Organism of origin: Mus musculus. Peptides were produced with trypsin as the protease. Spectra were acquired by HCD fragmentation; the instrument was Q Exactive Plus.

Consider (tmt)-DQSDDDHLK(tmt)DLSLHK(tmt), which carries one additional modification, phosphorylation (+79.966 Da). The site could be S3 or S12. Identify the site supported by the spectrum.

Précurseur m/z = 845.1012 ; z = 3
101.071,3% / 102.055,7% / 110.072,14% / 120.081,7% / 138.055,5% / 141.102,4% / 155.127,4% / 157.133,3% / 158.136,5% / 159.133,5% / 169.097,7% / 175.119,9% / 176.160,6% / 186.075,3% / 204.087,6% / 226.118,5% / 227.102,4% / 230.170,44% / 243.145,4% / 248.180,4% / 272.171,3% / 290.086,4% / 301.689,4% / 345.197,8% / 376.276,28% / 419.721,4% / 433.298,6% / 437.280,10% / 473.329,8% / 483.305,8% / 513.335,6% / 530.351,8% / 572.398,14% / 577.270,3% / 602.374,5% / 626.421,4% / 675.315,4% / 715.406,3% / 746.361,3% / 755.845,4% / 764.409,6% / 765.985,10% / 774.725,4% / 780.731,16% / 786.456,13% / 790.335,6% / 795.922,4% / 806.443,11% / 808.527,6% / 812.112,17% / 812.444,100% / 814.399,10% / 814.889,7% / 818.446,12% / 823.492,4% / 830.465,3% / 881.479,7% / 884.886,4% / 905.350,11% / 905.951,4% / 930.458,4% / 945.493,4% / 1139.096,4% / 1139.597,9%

The site is S12, and the peptide is written (tmt)-DQSDDDHLK(tmt)DLS(ph)LHK(tmt). When tested against b4 at 675.315, b5 at 790.335 and b10^2+ at 814.399, the placement at S12 holds and the placement at S3 does not.

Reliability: 0.99
Annotation:
376.276	y1
513.335	y2
626.421	y3
345.197	b1
675.315	b4
790.335	b5
814.399	b10^2+
808.527	y5-H3PO4
765.985	y9-H3PO4^2+
823.492	y10-H3PO4^2+
812.444	p-H3PO4^3+
101.071	Q immonium
110.072	H immonium
230.170	whole tag